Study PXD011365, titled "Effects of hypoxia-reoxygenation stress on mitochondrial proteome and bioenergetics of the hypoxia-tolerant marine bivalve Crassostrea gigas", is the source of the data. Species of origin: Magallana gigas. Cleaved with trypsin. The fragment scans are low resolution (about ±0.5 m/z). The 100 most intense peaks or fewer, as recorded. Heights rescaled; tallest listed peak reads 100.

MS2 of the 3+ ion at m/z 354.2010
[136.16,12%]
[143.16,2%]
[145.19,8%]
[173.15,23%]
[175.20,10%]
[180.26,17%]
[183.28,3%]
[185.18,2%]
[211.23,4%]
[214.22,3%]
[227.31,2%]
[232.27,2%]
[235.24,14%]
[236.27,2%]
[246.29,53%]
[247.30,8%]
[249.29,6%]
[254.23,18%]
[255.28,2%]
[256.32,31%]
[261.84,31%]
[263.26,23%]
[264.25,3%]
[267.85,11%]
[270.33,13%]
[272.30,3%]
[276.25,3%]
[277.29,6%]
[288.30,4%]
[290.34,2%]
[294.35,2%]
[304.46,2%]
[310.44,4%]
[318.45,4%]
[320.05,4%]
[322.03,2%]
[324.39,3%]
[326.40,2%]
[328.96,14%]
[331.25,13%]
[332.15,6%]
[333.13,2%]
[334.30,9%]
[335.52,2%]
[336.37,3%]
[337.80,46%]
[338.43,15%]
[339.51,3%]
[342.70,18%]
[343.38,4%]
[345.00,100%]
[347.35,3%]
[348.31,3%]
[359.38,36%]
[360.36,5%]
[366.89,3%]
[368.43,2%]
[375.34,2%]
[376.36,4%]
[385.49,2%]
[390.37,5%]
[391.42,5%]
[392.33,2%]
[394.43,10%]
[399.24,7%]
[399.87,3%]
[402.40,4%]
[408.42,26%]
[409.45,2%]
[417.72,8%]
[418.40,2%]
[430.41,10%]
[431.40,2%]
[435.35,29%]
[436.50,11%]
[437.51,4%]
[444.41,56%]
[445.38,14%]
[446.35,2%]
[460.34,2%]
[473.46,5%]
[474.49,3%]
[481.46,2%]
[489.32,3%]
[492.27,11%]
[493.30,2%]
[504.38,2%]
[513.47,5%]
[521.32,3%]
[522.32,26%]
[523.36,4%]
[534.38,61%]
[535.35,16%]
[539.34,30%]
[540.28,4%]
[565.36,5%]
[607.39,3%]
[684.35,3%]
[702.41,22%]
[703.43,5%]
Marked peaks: imm(Y) (136.16) | a2 (145.19) | b2 (173.15) | y1 (175.20) | y3^2 (180.26) | y2 (246.29) | y4^2 (261.84) | b5^2 (270.33) | b6-H2O^2 (342.70) | y3 (359.38) | y3+i (360.36) | b7^2 (408.42) | y4 (522.32) | y4+i (523.36) | b5 (539.34) | b5+i (540.28) | b6 (702.41) | b6+i (703.43)
Matches:
#1 DGRPLYIAR | 99%
Modifications: none
Theoretical neutral mass: 1059.5825 Da
Matched intensity: 32%
Cleavages seen: 5 of 8
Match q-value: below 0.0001
Residues whose order the peaks leave open: D1-G2, R3-L5